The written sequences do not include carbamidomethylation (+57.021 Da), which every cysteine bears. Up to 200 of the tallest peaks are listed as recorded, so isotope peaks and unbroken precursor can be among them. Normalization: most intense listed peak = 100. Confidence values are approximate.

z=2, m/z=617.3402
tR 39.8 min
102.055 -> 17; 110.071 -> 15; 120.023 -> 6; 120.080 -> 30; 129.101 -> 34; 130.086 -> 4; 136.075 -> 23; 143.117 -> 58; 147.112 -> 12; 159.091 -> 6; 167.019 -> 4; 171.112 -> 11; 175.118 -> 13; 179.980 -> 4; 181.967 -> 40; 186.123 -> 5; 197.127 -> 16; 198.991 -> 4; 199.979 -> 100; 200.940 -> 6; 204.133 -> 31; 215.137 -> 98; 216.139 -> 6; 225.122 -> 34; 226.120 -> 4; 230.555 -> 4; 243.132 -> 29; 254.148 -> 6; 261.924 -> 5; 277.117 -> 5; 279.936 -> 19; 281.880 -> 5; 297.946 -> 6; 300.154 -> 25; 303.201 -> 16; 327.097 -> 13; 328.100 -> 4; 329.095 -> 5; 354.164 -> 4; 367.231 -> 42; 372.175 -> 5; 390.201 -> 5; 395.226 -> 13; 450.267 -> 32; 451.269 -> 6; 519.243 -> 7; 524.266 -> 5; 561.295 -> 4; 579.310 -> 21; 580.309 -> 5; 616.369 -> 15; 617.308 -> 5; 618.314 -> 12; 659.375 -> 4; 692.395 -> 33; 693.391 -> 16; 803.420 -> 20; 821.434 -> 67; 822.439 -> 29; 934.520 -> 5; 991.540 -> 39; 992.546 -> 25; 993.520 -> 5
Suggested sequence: ELGIELEFVGK (confident)
Error: +0.5 ppm; Explained intensity: 64%; Backbone bonds with an ion: 9 of 10; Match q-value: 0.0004; Organism: Vibrio cholerae; Measured neutral mass: 1232.666 Da; Order not shown by the fragments: E1-L2
Peak identities: a1 102.055 | imm. F 120.080 | y1-H2O 129.101 | y1-NH3 130.086 | int(LG-CO) 143.117 | y1 147.112 | int(LG) 171.112 | y2-H2O 186.123 | y2 204.133 | a2 215.137 | a2 isotope 216.139 | b2-H2O 225.122 | b2 243.132 | int(EF) 277.117 | b3 300.154 | y3 303.201 | int(ELE-H2O) 354.164 | int(ELE) 372.175 | int(LEF) 390.201 | b4-H2O 395.226 | y4 450.267 | y4 isotope 451.269 | int(ELEF) 519.243 | b5-H2O 524.266 | y5-H2O 561.295 | y5 579.310 | y5 isotope 580.309 | y6 692.395 | y7-H2O 803.420 | y7 821.434 | y7 isotope 822.439 | y8 934.520 | y9 991.540 | y9 isotope 992.546

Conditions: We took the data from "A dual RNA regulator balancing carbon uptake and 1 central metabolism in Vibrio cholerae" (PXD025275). Organism(s): Vibrio cholerae O1 biovar El Tor str. N16961. Conditions of this sample: material: cell lysate immunoprecipitate; genotype: wild type with empty vector control; treatment: anti-FLAG pull-down; medium: LB; time: mid-log phase. Protein cleavage by trypsin. For these measurements the instrument was Q Exactive Plus and fragmentation was done by HCD.